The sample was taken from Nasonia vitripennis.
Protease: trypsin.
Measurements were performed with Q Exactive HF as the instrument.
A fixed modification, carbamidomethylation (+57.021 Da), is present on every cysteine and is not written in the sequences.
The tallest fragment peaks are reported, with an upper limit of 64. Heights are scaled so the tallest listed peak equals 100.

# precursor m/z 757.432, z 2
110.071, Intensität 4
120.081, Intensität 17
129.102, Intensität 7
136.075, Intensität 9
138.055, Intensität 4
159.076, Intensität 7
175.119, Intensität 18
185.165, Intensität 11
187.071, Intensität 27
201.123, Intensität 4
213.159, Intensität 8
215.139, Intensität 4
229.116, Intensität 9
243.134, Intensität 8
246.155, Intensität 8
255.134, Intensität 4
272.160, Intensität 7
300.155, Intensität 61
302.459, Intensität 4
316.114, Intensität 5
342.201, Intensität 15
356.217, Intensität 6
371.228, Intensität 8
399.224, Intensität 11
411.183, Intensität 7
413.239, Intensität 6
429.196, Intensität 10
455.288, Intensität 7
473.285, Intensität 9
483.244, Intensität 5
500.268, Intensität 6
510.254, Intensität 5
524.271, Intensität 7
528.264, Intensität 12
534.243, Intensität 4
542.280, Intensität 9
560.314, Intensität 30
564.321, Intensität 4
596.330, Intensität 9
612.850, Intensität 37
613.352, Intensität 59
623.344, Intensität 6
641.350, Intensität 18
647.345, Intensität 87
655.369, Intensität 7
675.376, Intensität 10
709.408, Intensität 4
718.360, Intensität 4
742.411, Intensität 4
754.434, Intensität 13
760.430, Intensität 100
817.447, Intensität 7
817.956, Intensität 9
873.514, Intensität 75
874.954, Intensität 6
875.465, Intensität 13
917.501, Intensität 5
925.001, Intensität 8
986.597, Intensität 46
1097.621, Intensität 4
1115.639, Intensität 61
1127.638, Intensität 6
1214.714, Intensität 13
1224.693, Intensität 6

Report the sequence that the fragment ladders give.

A precursor at m/z 757.432 with charge 2+ means a neutral mass of 1512.849 Da.

y series | from C-terminus | start H2O + H+ (19.018):
y1 175.119: +156.101 = R
y2 246.155: +71.036 = A
y4 473.285: +227.130 = a gap (could be A + R, or L/I + N, or Q + V, in either order)
y5 560.314: +87.029 = S
y6 647.345: +87.031 = S
y7 760.430: +113.085 = L/I
y8 873.514: +113.084 = L/I
y9 986.597: +113.083 = L/I
y10 1115.639: +129.042 = E
y11 1214.714: +99.075 = V
Interval from the last y ion to the full peptide (MH+): 299.14 = a stretch of undetermined residues

b series from the N-terminal end, starting value H+ (1.007):
b ion 187.071: +186.064 = a gap (could be W, or A + D, or E + G, in either order)
b ion 300.155: +113.084 = L/I
b ion 399.224: +99.069 = V
b ion 528.264: +129.040 = E
b ion 641.350: +113.086 = L/I
b ion 754.434: +113.084 = L/I

These steps get as far as [186.064 Da]LVELLLSS[227.130 Da]AR, leaving the gaps open. Each L may be isoleucine.

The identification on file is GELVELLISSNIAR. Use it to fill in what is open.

186.064: GE, 186.064 by calculation
227.130: NI, 227.127 by calculation
The whole peptide comes to 1512.851 Da, against 1512.849 measured.

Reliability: 99%
Ion assignments:
760.43 → y7
647.35 → y6
873.51 → y8
1115.64 → y10
300.16 → b3
613.35 → a6
986.60 → y9
560.31 → y5
187.07 → b2
641.35 → b6
175.12 → y1
342.20 → int(ELV)
1214.71 → y11
754.43 → b7
528.26 → b5
399.22 → b4
185.17 → int(LV-CO)
229.12 → int(VE)
473.29 → y4
243.13 → int(EL)
246.16 → y2
371.23 → a4
213.16 → int(LV)
272.16 → a3
455.29 → int(LVEL)
159.08 → a2
500.27 → a5
623.34 → b6-H2O
356.22 → int(ELL)
510.25 → b5-H2O
201.12 → int(IS)
1097.62 → y10-H2O
215.14 → int(EL-CO)